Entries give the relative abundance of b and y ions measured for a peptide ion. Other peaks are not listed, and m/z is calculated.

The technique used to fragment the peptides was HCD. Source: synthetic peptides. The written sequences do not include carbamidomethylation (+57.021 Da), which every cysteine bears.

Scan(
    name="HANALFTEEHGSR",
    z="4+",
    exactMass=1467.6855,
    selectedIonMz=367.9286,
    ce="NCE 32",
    masses=[175.119, 209.103, 228.619, 262.151, 293.141, 319.172, 323.146, 357.662, 394.183, 408.186, 456.231, 481.720, 507.267, 585.274, 714.317, 815.364],
    heights=[30, 34, 24, 4, 6, 36, 40, 5, 100, 32, 44, 8, 13, 33, 36, 20],
    assignment=["y(1)", "b(2)", "y(4)^2+", "y(2)", "y(5)^2+", "y(3)", "b(3)", "y(6)^2+", "b(4)", "y(7)^2+", "y(4)", "y(8)^2+", "b(5)", "y(5)", "y(6)", "y(7)"]
)

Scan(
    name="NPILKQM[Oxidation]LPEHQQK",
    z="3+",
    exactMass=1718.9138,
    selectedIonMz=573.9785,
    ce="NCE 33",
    masses=[147.113, 212.103, 270.648, 275.171, 325.187, 383.696, 403.230, 421.234, 438.271, 440.238, 513.755, 540.289, 566.366, 577.785, 641.832, 659.353, 669.331, 698.374, 754.916, 766.384, 803.443, 841.460, 879.468, 1026.504, 1154.562, 1282.657],
    heights=[22, 10, 4, 5, 21, 26, 8, 11, 3, 3, 3, 16, 4, 9, 28, 4, 9, 42, 21, 100, 10, 3, 12, 5, 3, 2],
    assignment=["y(1)", "b(2)", "y(4)^2+", "y(2)", "b(3)", "y(6)^2+", "y(3)", "b(7)^2+", "b(4)", "y(7)^2+", "y(8)^2+", "y(4)", "b(5)", "y(9)^2+", "y(10)^2+", "b(11)^2+", "y(5)", "y(11)^2+", "y(12)^2+", "y(6)", "y(13)^2+", "b(7)", "y(7)", "y(8)", "y(9)", "y(10)"]
)

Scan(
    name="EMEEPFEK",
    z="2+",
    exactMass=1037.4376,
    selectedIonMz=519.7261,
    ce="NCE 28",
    masses=[147.113, 260.642, 261.090, 276.155, 389.685, 390.133, 423.224, 520.277, 649.319, 778.362, 909.402],
    heights=[9, 6, 5, 10, 1, 1, 5, 100, 15, 34, 3],
    assignment=["y(1)", "y(4)^2+", "b(2)", "y(2)", "y(6)^2+", "b(3)", "y(3)", "y(4)", "y(5)", "y(6)", "y(7)"]
)

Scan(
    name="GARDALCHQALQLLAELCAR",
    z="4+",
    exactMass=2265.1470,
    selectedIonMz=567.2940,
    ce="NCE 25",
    masses=[129.066, 175.119, 203.597, 246.156, 260.139, 324.660, 360.179, 360.838, 398.533, 406.187, 416.721, 441.219, 473.263, 478.914, 505.235, 516.609, 519.271, 540.288, 540.754, 583.302, 584.315, 597.296, 648.313, 661.325, 661.336, 717.867, 719.350, 774.409, 809.928, 832.435, 874.449, 945.519],
    heights=[1, 2, 1, 3, 3, 1, 6, 1, 2, 16, 4, 14, 1, 7, 2, 4, 24, 2, 8, 1, 1, 19, 30, 77, 77, 100, 72, 20, 10, 10, 8, 3],
    assignment=["b(2)", "y(1)", "y(3)^2+", "y(2)", "y(4)^2+", "y(5)^2+", "y(6)^2+", "b(10)^3+", "b(11)^3+", "y(3)", "y(7)^2+", "b(12)^3+", "y(8)^2+", "b(13)^3+", "b(9)^2+", "b(14)^3+", "y(4)", "b(15)^3+", "b(10)^2+", "b(16)^3+", "b(6)", "b(11)^2+", "y(5)", "b(12)^2+", "y(17)^3+", "b(13)^2+", "y(6)", "b(14)^2+", "b(15)^2+", "y(7)", "b(16)^2+", "y(8)"]
)

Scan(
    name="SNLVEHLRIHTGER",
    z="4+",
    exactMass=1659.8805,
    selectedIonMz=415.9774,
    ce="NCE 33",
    masses=[175.119, 202.082, 300.148, 304.162, 315.166, 356.690, 361.183, 373.544, 416.558, 434.741, 449.581, 462.231, 487.276, 491.283, 559.812, 599.290, 624.334, 673.868, 679.370, 712.374, 730.410, 787.432],
    heights=[31, 29, 2, 3, 2, 2, 14, 38, 18, 12, 19, 23, 9, 48, 63, 10, 100, 40, 12, 8, 3, 2],
    assignment=["y(1)", "b(2)", "y(5)^2+", "y(2)", "b(3)", "y(6)^2+", "y(3)", "y(9)^3+", "y(10)^3+", "y(7)^2+", "y(11)^3+", "y(4)", "y(12)^3+", "y(8)^2+", "y(9)^2+", "y(5)", "y(10)^2+", "y(11)^2+", "b(12)^2+", "y(6)", "y(12)^2+", "y(13)^2+"]
)